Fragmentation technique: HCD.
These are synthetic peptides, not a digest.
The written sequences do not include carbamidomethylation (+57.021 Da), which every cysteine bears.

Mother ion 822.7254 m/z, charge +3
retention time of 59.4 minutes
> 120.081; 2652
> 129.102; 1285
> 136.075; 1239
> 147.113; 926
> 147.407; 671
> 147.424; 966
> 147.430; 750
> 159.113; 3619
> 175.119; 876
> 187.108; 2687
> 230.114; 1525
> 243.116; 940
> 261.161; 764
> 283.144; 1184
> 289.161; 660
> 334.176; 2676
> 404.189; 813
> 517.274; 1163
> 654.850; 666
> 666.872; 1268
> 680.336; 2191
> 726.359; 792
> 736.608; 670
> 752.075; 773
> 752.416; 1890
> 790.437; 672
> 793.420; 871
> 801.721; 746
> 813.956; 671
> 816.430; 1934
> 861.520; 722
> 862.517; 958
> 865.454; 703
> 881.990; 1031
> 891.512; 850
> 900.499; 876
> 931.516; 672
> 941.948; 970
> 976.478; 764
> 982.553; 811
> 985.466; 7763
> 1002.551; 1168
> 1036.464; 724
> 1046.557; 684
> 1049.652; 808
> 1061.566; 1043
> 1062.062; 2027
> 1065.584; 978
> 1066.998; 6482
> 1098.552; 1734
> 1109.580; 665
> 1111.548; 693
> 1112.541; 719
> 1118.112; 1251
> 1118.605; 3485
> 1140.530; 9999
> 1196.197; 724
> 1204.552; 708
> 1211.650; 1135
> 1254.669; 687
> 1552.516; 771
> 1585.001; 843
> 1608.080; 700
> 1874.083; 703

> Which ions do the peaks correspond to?
imm. F: 120.081
imm. Y: 136.075
a2: 159.113
y1: 175.119
b2: 187.108
y2: 289.161
b3: 334.176
y3: 404.189
y4: 517.274
y5: 680.336
y6: 793.420
y15^2: 941.948
y16^2: 985.466
y17^2: 1066.998
y9: 1098.552
y18^2: 1140.530
y10: 1211.650

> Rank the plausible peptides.
SVFYSFEEEHISFALYLDNR [firm, 99%]

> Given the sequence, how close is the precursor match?
The expected m/z is 822.7253, making the error +0.2 ppm.